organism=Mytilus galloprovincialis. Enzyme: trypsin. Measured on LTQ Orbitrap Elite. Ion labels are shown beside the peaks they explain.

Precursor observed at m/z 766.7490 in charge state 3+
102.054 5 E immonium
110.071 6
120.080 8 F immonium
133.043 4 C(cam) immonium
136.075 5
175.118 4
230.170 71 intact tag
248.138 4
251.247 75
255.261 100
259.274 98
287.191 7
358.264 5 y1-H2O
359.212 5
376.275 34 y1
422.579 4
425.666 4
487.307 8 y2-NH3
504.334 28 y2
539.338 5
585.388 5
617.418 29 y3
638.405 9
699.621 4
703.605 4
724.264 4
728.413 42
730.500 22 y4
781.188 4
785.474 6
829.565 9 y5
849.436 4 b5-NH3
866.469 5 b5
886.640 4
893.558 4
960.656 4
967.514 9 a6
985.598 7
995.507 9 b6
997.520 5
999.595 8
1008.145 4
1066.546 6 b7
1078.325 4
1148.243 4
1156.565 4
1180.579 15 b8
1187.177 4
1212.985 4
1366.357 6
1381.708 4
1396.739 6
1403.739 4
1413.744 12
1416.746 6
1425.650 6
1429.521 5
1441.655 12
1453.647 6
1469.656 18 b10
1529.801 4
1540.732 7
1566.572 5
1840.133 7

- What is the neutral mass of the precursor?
  2297.225 Da, i.e. (m/z − 1.00728) × 3.

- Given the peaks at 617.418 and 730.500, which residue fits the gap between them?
  The spacing comes out at 113.082. That corresponds to leucine or isoleucine (L/I), residue mass 113.084.

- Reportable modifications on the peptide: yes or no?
  Yes. Mods: a TMT 6/10/11-plex tag on the N-terminus, carbamidomethylation on C9 and a TMT 6/10/11-plex tag on K15.

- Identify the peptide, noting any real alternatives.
  1. (+229.16)-REFGFEANC(+57.02)EVLLQK(+229.16): 0.99